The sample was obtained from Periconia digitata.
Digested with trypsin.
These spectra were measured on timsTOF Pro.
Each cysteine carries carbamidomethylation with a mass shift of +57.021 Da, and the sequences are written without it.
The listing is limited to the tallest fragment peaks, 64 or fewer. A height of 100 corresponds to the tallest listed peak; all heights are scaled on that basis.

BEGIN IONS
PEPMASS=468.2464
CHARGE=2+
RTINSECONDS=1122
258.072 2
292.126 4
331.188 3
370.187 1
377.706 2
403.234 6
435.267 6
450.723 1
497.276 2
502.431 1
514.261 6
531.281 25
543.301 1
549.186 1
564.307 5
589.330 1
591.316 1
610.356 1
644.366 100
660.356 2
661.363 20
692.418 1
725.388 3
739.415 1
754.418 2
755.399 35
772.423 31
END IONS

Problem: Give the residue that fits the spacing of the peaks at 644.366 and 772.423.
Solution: With a residue mass of 128.059, glutamine (Q) matches the gap of 128.057.

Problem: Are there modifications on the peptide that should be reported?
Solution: Modifications to report: none.

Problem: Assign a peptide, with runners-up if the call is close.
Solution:
  YQLQLDR (very high)

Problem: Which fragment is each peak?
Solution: 531.281 = y4, 644.366 = y5 +L, 772.423 = y6 +Q, 292.126 = b2 +YQ, 514.261 = y4-NH3, 754.418 = y6-H2O, 755.399 = y6-NH3, 377.706 = y6-H2O++

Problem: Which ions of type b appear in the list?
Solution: b2.